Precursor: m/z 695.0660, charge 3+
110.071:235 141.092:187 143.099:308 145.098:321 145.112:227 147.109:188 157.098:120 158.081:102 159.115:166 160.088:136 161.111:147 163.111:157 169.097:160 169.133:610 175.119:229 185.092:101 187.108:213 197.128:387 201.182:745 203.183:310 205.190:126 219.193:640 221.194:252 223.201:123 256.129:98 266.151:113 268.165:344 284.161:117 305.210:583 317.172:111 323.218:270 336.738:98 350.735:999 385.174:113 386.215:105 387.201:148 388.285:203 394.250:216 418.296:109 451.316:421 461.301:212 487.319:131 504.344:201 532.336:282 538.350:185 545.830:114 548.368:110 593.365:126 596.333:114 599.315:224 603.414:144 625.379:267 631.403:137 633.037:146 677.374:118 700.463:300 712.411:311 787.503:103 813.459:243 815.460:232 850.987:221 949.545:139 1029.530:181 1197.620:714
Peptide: VSPVAK(+304.21)PASETSSSK(+304.21) - 0.99
PTMs: an iTRAQ 8-plex tag on K6 and an iTRAQ 8-plex tag on K15; Elemental formula: C76[13C]14H155N23[15N]2O30; Calculated mass: 2082.1782 Da; Explained intensity: 34%; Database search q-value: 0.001; Source protein: Translation initiation factor eIF2B subunit delta (C7M84_018505, A0A3R7PYM2); Observed mass: 2082.176 Da; Order not shown by the fragments: V1-S2, P7-A8, S9-E10
Annotation:
mz,ion
159.115,a2
169.097,b2-H2O
187.108,b2
256.129,internal PAS
266.151,b3-H2O
268.165,internal PVA
284.161,b3
305.210,intact tag
451.316,y1
538.350,y2
599.315,y9(2+)
603.414,internal VAK(+304.21)
625.379,y3
700.463,internal PVAK(+304.21)
712.411,y4
813.459,y5
815.460,y10(2+)
850.987,y11(2+)
1029.530,y7
1197.620,y9

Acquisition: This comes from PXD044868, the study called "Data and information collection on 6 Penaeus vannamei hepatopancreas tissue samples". Sample origin: Penaeus vannamei. Experimental condition: material: hepatopancreas; treatment: white spot syndrome virus infection; time: 12 h post infection. Protease: trypsin. Instrument | Q Exactive HF.